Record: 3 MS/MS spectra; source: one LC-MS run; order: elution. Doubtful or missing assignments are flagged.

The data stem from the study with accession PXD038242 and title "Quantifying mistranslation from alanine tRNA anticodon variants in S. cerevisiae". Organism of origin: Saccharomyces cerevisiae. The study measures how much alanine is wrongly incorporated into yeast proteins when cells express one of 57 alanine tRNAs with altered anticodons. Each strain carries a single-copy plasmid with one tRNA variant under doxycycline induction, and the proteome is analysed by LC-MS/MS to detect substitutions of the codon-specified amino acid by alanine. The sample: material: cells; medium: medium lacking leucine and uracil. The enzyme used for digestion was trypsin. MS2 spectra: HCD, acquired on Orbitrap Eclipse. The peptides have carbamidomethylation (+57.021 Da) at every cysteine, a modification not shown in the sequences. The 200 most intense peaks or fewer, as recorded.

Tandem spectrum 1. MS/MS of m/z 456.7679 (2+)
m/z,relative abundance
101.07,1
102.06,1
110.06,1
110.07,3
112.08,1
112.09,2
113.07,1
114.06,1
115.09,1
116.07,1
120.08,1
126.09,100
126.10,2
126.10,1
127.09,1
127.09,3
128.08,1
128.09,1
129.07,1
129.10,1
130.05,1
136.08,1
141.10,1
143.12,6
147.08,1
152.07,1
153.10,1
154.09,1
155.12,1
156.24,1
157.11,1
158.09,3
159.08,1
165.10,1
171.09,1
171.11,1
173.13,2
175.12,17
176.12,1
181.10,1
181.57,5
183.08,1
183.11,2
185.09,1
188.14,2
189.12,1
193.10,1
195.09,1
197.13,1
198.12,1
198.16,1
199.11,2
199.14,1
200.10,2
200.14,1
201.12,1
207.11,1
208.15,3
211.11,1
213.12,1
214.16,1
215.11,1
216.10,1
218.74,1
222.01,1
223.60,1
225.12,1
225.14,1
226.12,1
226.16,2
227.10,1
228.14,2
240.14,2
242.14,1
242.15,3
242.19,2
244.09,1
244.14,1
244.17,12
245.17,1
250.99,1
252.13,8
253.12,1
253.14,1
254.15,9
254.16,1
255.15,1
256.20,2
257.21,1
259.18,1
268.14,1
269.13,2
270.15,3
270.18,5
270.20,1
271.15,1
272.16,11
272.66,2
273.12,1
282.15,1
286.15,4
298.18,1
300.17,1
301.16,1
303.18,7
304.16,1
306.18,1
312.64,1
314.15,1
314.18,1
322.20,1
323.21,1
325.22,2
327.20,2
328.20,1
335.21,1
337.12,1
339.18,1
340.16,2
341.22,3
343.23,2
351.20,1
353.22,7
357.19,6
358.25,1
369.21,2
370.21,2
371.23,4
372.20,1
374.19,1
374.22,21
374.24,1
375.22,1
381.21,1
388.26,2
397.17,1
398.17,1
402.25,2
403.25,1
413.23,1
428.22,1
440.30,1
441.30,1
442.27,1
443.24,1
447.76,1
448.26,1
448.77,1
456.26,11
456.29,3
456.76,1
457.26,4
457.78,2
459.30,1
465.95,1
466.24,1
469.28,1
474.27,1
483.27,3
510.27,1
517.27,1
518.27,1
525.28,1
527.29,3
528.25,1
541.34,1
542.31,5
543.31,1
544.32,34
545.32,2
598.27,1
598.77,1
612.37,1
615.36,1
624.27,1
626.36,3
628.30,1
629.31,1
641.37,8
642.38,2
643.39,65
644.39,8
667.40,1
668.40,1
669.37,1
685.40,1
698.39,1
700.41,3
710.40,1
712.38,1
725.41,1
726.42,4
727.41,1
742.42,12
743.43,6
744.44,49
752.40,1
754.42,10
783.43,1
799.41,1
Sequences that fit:
1. IGTPQQLR: 50%
2. something unlisted: 50%
Explained peaks: 175.12: y(1) | 544.32: y(4) | 641.37: y(5) | 742.42: y(6) | 171.11: b(2) | 272.16: b(3) | 369.21: b(4) | 157.11: y(1)-H2O | 158.09: y(1)-NH3 | 270.20: y(2)-H2O | 527.29: y(4)-NH3 | 153.10: b(2)-H2O | 254.15: b(3)-H2O | 351.20: b(4)-H2O | 143.12: a(2) | 244.17: a(3) | 341.22: a(4) | 447.76: prec-H2O 2+ | 370.21: int(QQL) | 101.07: Q immonium | 112.09: R-NH3 immonium | 176.12: y(1) isotope | 245.17: a(3) isotope | 545.32: y(4) isotope | 642.38: y(5) isotope

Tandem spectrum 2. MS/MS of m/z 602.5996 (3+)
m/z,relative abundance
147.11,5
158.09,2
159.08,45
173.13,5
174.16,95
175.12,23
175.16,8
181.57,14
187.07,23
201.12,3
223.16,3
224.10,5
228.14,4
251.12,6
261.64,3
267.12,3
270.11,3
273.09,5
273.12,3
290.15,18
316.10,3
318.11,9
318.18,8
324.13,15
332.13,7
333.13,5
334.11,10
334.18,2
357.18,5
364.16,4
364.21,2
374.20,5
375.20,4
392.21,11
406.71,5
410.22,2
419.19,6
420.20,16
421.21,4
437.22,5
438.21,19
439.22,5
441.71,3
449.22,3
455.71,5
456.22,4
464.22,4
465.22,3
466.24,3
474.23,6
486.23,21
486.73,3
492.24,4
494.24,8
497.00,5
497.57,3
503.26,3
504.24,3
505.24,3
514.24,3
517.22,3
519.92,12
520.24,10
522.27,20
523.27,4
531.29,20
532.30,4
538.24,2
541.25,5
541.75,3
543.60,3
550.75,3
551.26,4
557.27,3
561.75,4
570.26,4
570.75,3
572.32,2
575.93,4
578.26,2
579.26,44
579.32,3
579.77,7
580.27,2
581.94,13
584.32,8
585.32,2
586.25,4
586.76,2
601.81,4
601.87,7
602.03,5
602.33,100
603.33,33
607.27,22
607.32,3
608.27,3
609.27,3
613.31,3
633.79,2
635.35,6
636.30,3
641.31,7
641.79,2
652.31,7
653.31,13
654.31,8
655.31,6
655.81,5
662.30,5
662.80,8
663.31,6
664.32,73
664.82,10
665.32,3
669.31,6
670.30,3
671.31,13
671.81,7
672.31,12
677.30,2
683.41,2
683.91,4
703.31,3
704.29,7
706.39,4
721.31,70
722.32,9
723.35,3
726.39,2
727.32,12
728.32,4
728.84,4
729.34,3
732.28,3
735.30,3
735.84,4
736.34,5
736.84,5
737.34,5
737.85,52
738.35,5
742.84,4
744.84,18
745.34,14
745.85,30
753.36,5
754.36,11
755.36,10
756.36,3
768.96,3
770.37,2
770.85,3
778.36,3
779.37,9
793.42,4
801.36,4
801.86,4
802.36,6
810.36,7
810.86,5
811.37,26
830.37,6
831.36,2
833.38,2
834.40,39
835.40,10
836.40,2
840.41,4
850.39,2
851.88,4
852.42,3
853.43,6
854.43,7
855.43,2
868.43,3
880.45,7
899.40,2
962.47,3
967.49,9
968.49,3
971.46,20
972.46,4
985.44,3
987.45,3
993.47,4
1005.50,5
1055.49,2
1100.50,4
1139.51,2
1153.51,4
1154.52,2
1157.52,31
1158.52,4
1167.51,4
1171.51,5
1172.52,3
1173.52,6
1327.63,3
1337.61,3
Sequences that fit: no peptide assigned

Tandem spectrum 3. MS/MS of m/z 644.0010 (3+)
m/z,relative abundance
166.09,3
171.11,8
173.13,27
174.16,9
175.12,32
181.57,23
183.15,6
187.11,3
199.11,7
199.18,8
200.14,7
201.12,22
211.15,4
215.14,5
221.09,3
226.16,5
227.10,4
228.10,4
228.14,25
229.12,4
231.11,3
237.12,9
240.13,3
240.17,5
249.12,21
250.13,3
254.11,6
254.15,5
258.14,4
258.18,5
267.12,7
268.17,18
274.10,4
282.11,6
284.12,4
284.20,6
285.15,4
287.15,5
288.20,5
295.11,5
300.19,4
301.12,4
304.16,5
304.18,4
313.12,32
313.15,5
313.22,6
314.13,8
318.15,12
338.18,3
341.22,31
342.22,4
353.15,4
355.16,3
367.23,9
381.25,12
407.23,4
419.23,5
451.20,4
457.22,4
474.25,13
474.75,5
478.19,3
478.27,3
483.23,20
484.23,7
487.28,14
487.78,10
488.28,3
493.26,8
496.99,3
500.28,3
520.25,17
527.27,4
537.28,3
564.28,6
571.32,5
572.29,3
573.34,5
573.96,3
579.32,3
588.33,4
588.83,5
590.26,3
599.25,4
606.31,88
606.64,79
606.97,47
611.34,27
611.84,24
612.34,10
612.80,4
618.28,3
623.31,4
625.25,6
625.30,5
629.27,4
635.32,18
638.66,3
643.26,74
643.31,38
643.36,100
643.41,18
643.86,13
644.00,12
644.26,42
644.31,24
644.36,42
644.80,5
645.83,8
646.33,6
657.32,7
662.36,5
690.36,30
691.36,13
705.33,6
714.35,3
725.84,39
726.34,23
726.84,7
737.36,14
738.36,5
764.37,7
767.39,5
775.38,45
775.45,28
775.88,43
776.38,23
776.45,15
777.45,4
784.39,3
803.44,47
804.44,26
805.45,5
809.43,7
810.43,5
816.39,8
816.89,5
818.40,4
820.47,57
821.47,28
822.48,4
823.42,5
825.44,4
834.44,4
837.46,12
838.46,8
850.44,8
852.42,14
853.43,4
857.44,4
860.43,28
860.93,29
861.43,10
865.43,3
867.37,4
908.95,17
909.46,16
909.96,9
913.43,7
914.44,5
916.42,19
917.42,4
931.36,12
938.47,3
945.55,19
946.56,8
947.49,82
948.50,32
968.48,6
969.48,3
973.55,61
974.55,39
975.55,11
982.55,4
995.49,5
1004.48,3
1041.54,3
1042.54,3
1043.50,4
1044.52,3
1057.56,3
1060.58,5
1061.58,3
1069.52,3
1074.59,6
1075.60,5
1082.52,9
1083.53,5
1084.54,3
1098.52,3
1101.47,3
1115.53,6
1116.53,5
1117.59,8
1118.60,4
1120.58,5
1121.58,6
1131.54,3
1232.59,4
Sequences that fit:
1. IPK(+42.01)VCFGTPEEDALRR: 95%
Modified residues: acetylation on K3; Elemental formula: C84H136N24O26S; Share of listed intensity explained: 25%; Cleavages seen: 9 of 15; Source protein: CCA tRNA nucleotidyltransferase, mitochondrial (CCA1, P21269); Order not fixed by the main ion series: G7-T8, P9-D12, A13-R15
Explained peaks: 175.12: y(1) | 258.18: y(4) 2+ | 493.26: y(8) 2+ | 572.29: y(10) 2+ | 645.83: y(11) 2+ | 725.84: y(12) 2+ | 775.38: y(13) 2+ | 860.43: y(14) 2+ | 573.96: y(14) 3+ | 908.95: y(15) 2+ | 606.31: y(15) 3+ | 211.15: b(2) | 381.25: b(3) | 968.48: y(8)-NH3 | 1069.52: y(9)-NH3 | 183.15: a(2) | 644.00: prec 3+ | 606.64: y(15) 3+ isotope | 606.97: y(15) 3+ 2nd isotope | 646.33: y(11) 2+ isotope | 726.34: y(12) 2+ isotope | 726.84: y(12) 2+ 2nd isotope | 775.88: y(13) 2+ isotope | 776.38: y(13) 2+ 2nd isotope | 860.93: y(14) 2+ isotope | 861.43: y(14) 2+ 2nd isotope | 909.46: y(15) 2+ isotope | 909.96: y(15) 2+ 2nd isotope | 969.48: y(8)-NH3 isotope